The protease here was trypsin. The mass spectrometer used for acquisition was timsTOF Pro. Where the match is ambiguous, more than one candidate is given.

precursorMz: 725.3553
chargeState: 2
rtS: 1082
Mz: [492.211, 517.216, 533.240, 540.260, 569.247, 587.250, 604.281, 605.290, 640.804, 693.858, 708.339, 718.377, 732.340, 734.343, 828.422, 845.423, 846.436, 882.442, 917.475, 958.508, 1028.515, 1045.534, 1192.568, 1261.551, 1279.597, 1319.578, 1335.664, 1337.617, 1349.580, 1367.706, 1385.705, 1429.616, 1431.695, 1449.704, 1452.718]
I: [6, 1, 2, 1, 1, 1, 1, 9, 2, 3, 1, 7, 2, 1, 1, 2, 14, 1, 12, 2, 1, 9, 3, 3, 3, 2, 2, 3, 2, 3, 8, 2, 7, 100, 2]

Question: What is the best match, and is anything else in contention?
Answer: LGSM(ox)QAQLLDDSR
Estimated probability: 0.99
Lower-ranked matches: none

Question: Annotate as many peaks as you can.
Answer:
mz,ion
492.211,y4
533.240,b5
587.250,b6-NH3
604.281,b6
605.290,y5
718.377,y6
732.340,b7
828.422,y7-H2O
845.423,b8
846.436,y7
917.475,y8
958.508,b9
1028.515,y9-NH3
1045.534,y9
1192.568,y10
1279.597,y11
1449.704,precursor

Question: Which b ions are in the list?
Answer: b5, b6, b7, b8 and b9.

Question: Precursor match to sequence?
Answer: The error is +2.1 ppm, given a calculated m/z of 725.3537.

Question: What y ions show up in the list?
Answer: y4, y5, y6, y7, y8, y9, y10 and y11.